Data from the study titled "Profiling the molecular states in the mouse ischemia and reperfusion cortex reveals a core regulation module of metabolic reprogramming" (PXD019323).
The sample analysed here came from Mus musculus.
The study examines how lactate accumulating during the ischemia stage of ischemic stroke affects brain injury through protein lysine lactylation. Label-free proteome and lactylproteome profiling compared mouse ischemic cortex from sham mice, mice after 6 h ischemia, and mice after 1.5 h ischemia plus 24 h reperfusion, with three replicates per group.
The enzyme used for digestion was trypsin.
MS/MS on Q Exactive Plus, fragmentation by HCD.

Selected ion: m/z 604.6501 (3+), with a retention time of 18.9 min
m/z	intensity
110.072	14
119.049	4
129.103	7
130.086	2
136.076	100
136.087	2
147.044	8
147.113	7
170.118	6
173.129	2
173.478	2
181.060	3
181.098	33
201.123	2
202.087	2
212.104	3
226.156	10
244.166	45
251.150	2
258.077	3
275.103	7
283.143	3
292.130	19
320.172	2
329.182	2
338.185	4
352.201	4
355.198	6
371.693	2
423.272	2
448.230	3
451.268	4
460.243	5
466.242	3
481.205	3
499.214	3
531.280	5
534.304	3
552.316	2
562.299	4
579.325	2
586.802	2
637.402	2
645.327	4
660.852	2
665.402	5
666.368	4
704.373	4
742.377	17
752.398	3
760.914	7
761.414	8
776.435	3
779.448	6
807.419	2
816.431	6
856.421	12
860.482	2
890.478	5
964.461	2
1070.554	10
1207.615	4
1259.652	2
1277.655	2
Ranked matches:
1) YQLSIHK(hib)NPNASEPK: 90%
Elemental formula: C80H126N22O26
Theoretical neutral mass: 1810.9214 Da
Precursor error: +3.9 ppm
Matched intensity: 72%
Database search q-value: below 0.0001
Observed mass: 1810.928 Da
Peak identities:
110.072	14	imm. H
119.049	4	?
129.103	7	y1-18
130.086	2	y1-17
136.076	100	imm. Y
136.087	2	?
147.044	8	?
147.113	7	y1
170.118	6	?
173.129	2	internal-LS-28
173.478	2	?
181.060	3	?
181.098	33	?
201.123	2	internal-LS
202.087	2	?
212.104	3	internal-NP
226.156	10	y2-18
244.166	45	y2
251.150	2	internal-IH
258.077	3	?
275.103	7	b2-17
283.143	3	internal-PNA
292.130	19	b2
320.172	2	internal-SIH-18
329.182	2	internal-K(hib)N
338.185	4	internal-SIH
352.201	4	internal-HK(hib)
355.198	6	y3-18
371.693	2	b6^2
423.272	2	?
448.230	3	?
451.268	4	internal-LSIH
460.243	5	y4
466.242	3	internal-HK(hib)N
481.205	3	?
499.214	3	internal-PNASE
531.280	5	y5
534.304	3	?
552.316	2	internal-SIHK(hib)
562.299	4	?
579.325	2	internal-IHK(hib)N
586.802	2	?
637.402	2	?
645.327	4	y6
660.852	2	y11^2
665.402	5	?
666.368	4	?
704.373	4	y12^2
742.377	17	?
752.398	3	y13-17^2
760.914	7	y13^2
761.414	8	y13^2 isotope
776.435	3	?
779.448	6	?
807.419	2	?
816.431	6	y14-17^2
856.421	12	y8
860.482	2	?
890.478	5	?
964.461	2	?
1070.554	10	b8
1207.615	4	y10
1259.652	2	?
1277.655	2	?